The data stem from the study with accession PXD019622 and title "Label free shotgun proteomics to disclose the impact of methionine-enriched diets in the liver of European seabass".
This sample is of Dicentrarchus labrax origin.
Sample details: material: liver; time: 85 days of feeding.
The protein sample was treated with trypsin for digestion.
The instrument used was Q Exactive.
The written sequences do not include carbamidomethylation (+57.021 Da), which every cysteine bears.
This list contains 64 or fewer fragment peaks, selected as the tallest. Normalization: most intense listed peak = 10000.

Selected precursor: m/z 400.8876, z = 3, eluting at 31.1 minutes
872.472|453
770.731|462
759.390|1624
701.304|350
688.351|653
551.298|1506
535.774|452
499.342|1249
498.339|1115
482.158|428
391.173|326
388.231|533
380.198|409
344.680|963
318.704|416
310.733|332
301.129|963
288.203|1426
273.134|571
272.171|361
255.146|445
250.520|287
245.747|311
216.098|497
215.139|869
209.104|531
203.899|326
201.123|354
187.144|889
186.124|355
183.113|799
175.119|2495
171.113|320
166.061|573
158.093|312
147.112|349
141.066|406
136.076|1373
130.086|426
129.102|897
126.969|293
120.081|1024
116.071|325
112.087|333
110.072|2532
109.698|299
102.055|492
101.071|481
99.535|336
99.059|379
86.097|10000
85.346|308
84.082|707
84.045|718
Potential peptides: {"LNTLAHYNVR": 0.65, "INTLAHYNVR": 0.30}
Interpreted peaks (first sequence): L/I immonium at 86.097, H immonium at 110.072, R-NH3 immonium at 112.087, Y immonium at 136.076, y1-NH3 at 158.093, y1 at 175.119, internal TL-CO at 187.144, internal AH at 209.104, internal TL at 215.139, internal NT at 216.098, internal HY-CO at 273.134, internal HY at 301.129, y5²⁺ at 344.680, y6²⁺ at 380.198, y3 at 388.231, y9-NH3²⁺ at 535.774, y4 at 551.298, y5 at 688.351, y6 at 759.390, y7 at 872.472